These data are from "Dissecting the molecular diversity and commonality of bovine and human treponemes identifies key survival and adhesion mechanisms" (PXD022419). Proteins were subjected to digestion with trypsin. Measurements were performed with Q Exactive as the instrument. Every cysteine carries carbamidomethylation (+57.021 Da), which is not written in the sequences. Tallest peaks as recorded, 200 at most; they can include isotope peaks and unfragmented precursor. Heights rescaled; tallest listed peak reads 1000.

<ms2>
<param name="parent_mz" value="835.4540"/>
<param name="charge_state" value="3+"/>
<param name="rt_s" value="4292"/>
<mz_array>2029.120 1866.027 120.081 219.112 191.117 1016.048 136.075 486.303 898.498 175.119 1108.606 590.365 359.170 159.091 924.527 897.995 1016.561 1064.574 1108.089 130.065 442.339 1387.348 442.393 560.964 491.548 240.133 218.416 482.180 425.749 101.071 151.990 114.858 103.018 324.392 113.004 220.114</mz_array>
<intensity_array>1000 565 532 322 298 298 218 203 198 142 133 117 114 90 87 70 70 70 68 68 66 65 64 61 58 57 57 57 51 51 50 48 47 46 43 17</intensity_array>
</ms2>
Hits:
1. FAASVYASQLSAEVRPVLEPLTR, 90%
PTMs: none | Calculated mass: 2503.3435 Da | Cleavages seen: 9 of 22 | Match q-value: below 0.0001 | Source protein: Beta-galactosidase (HMPREF9195_01651, A0AA87TEP4) | Protein positions: 550-572 | Measured neutral mass: 2503.340 Da
Peaks accounted for:
ion	m/z
y18	2029.120
y17	1866.027
imm. F	120.081
b2	219.112
a2	191.117
imm. Y	136.075
y4	486.303
y1	175.119
y10²⁺	590.365
b4-H2O	359.170
y17-H2O²⁺	924.527
y16²⁺	897.995
y19²⁺	1064.574
y20²⁺	1108.089
imm. Q	101.071
b2 isotope	220.114